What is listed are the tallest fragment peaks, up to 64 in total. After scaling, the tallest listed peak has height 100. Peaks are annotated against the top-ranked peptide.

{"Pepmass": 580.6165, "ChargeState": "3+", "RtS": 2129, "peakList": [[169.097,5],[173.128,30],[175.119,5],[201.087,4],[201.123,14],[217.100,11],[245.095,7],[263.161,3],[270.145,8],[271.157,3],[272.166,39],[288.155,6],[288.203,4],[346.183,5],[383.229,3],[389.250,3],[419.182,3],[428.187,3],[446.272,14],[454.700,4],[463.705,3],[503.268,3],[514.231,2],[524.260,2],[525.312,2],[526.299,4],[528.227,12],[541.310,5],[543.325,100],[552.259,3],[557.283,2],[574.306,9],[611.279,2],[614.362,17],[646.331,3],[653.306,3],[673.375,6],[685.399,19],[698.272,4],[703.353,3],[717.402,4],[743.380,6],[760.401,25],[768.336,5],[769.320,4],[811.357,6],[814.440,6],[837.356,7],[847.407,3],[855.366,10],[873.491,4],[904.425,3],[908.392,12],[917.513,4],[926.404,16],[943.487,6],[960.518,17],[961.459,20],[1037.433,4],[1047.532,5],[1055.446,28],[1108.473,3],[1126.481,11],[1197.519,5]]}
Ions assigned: 169.097 = internal AP | 175.119 = y(1) | 201.087 = internal AE | 217.100 = a(2) | 245.095 = b(2) | 263.161 = y(5)-H2O^2+ | 272.166 = y(5)^2+ | 288.203 = y(2) | 389.250 = y(3) | 419.182 = b(8)-H2O^2+ | 428.187 = b(8)^2+ | 446.272 = y(4) | 454.700 = b(9)-H2O^2+ | 463.705 = b(9)^2+ | 525.312 = y(5)-H2O | 526.299 = y(5)-NH3 | 528.227 = b(10)^2+ | 543.325 = y(5) | 552.259 = b(5) | 614.362 = y(6) | 653.306 = b(6) | 685.399 = y(7) | 768.336 = b(7) | 814.440 = y(8) | 837.356 = b(8)-H2O | 855.366 = b(8) | 908.392 = b(9)-H2O | 926.404 = b(9) | 1037.433 = b(10)-H2O | 1055.446 = b(10) | 1108.473 = b(11)-H2O | 1126.481 = b(11) | 1197.519 = b(12)
Peptide candidates:
- (+26)-AM(ox)IGHTDSAEAAPGTIR (good)
Modifications: an acetaldehyde adduct on the N-terminus and oxidation on M2
Theoretical neutral mass: 1738.8308 Da
Bonds covered: 13 of 16
Protein match: Nucleoside diphosphate kinase, mitochondrial (NME4, O00746)
Organism: Homo sapiens

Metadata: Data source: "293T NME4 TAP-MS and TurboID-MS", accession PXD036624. The specimen is from Homo sapiens. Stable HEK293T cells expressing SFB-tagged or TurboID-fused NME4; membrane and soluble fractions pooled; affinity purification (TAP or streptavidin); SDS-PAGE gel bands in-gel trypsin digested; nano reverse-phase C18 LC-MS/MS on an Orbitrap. Sample conditions: strain: HEK293T; material: cells; treatment: bait: NME4. Proteins were cut into peptides with trypsin. Fragmentation by HCD; spectra measured on Q Exactive HF.